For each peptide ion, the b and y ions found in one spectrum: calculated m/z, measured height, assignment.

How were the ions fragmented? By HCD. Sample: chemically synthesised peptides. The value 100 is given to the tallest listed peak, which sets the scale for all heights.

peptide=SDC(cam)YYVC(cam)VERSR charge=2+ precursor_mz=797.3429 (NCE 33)
696.313;100% <y10++>
363.097;19% <b3>
418.252;10% <y3>
175.119;8% <y1>
526.160;7% <b4>
689.224;7% <b5>
806.394;7% <y6>
262.151;6% <y2>
534.766;5% <y8++>
616.298;5% <y9++>
905.462;5% <y7>
1068.526;4% <y8>
753.827;3% <y11++>
203.066;2% <b2>
403.701;2% <y6++>
453.235;2% <y7++>
547.295;2% <y4>
646.363;2% <y5>
1332.535;2% <b10>
1419.567;2% <b11>
1231.589;1% <y9>

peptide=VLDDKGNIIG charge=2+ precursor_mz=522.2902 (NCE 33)
855.457;100% <b8>
742.373;67% <b7>
831.421;43% <y8>
189.123;26% <y2>
213.160;25% <b2>
944.505;13% <y9>
716.394;7% <y7>
371.690;5% <b7++>
328.187;4% <b3>
443.214;4% <b4>
571.309;4% <b5>
428.232;3% <b8++>
601.367;3% <y6>
628.330;3% <b6>

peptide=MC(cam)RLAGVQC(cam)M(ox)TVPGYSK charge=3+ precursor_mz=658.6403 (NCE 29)
551.282;100% <y5>
788.391;37% <b7>
916.449;29% <b8>
689.322;20% <b6>
650.351;17% <y6>
632.301;16% <b5>
751.398;15% <y7>
234.145;12% <y2>
1058.464;11% <y9>
529.736;9% <y9++>
898.434;9% <y8>
147.113;8% <y1>
458.728;7% <b8++>
561.264;5% <b4>
397.208;4% <y3>
448.180;4% <b3>
454.230;4% <y4>
1076.480;4% <b9>
394.699;3% <b7++>
538.744;3% <b9++>
593.765;3% <y10++>
612.261;3% <b10++>
276.145;2% <y5++>
292.078;2% <b2>
449.721;2% <y8++>
662.785;2% <b11++>
841.921;2% <y15++>
1186.523;2% <y10>
921.937;1% <y16++>

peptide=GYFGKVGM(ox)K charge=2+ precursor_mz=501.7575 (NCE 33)
635.354;100% <y6>
782.423;96% <y7>
391.715;71% <y7++>
221.092;49% <b2>
147.113;33% <y1>
351.170;30% <y3>
450.238;30% <y4>
578.333;14% <y5>
473.247;11% <y8++>
368.160;9% <b3>
294.148;8% <y2>
318.181;7% <y6++>
652.345;7% <b6>
289.670;4% <y5++>
425.182;3% <b4>
709.367;3% <b7>

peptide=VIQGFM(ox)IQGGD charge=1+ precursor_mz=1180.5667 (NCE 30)
692.344;100% <b6>
376.146;55% <y4>
545.308;49% <b5>
805.428;48% <b7>
398.240;30% <b4>
341.218;23% <b3>
489.230;22% <y5>
636.266;21% <y6>
213.160;13% <b2>
968.414;13% <y9>
990.508;11% <b9>
933.486;10% <b8>
840.356;8% <y8>
191.066;7% <y2>

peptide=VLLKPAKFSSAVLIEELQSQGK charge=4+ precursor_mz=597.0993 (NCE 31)
677.926;100% <b13++>
419.225;71% <y4>
547.283;68% <y5>
621.384;61% <b12++>
789.410;59% <y7>
213.160;54% <b2>
660.367;49% <y6>
918.453;44% <y8>
204.134;32% <y2>
147.113;29% <y1>
571.850;29% <b11++>
734.469;29% <b14++>
798.990;27% <b15++>
863.511;27% <b16++>
326.244;20% <b3>
1142.693;17% <b11>
332.193;15% <y3>
1143.657;12% <y21++>
330.687;10% <y6++>
454.339;10% <b4>
701.383;10% <y13++>
1031.537;10% <y9>
449.300;5% <b8++>
687.384;5% <y19+++>
966.525;5% <y18++>

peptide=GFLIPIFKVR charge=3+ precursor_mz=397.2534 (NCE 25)
380.247;100% <y6++>
759.488;30% <y6>
436.789;16% <y7++>
549.351;15% <y4>
205.097;9% <b2>
493.331;5% <y8++>
662.435;4% <y5>
402.282;2% <y3>
318.181;1% <b3>
331.721;1% <y5++>

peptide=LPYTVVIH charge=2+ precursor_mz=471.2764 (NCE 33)
156.077;100% <y1>
414.734;58% <y7++>
568.345;47% <y5>
269.161;39% <y2>
731.409;37% <y6>
211.144;20% <b2>
368.229;18% <y3>
467.298;15% <y4>
828.461;10% <y7>
673.392;7% <b6>
475.255;3% <b4>
574.324;3% <b5>
374.207;2% <b3>

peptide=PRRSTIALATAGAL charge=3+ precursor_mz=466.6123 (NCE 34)
598.342;100% <b5>
132.102;37% <y1>
534.320;30% <b10++>
483.796;21% <b9++>
569.838;16% <b11++>
633.867;13% <b13++>
448.277;12% <b8++>
203.139;8% <y2>
391.735;6% <b7++>

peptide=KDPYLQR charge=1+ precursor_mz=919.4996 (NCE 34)
175.119;100% <y1>
504.245;54% <b4>
303.178;16% <y2>
416.262;12% <y3>